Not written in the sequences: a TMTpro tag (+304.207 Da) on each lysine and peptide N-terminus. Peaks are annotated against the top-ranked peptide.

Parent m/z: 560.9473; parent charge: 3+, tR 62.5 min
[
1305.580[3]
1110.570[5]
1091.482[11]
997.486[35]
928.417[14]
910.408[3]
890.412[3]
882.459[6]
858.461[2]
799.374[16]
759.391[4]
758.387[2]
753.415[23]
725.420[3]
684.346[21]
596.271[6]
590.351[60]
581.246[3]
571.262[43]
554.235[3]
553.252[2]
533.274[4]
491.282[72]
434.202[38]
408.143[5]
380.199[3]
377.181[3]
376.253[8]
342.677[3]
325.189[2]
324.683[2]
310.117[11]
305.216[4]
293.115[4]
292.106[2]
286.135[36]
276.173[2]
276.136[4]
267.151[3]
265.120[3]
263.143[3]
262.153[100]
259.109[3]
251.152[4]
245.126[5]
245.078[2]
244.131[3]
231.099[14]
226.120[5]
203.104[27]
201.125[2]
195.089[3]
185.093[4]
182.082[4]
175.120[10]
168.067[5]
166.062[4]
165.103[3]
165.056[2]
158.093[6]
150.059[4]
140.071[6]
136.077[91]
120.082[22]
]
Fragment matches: 175.120 [y1]; 262.153 [y2]; 377.181 [y3]; 434.202 [y4]; 571.262 [y5]; 286.135 [y5 2+]; 684.346 [y6]; 342.677 [y6 2+]; 799.374 [y7]; 928.417 [y8]; 1091.482 [y9]; 1305.580 [y11]; 376.253 [b1]; 491.282 [b2]; 590.351 [b3]; 753.415 [b4]; 882.459 [b5]; 997.486 [b6]; 1110.570 [b7]; 158.093 [y1-NH3]; 245.126 [y2-NH3]; 553.252 [y5-H2O]; 554.235 [y5-NH3]; 910.408 [y8-H2O]; 725.420 [a4]; 195.089 [int(HG)]; 245.078 [int(ED)]; 251.152 [int(IH)]; 263.143 [int(VY)]; 265.120 [int(YE-CO)]; 293.115 [int(YE)]; 310.117 [int(HGD)]; 408.143 [int(YED)]; 136.077 [imm. Y]; 305.216 [intact tag]
Top candidate: ADVYEDIHGDSR, confident, 99%
Theoretical neutral mass: 1679.8076 Da; Error: +7.4 ppm; Bonds covered: 11 of 11; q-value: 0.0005; Protein: SURP and G-patch domain-containing protein 2 (Sugp2, Q8CH09)

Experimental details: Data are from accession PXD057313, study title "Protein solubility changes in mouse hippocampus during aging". Organism: Mus musculus. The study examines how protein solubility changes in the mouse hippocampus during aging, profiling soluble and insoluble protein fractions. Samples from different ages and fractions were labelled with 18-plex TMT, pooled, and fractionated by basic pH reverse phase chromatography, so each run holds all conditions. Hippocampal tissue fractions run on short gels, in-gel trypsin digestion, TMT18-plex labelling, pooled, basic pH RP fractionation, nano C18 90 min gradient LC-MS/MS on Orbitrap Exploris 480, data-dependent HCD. Experimental condition: run type: fraction series; material: hippocampus; fraction: 15. Peptides were generated by digestion with trypsin. The mass spectrometer used was Orbitrap Exploris 480, with HCD as the fragmentation method.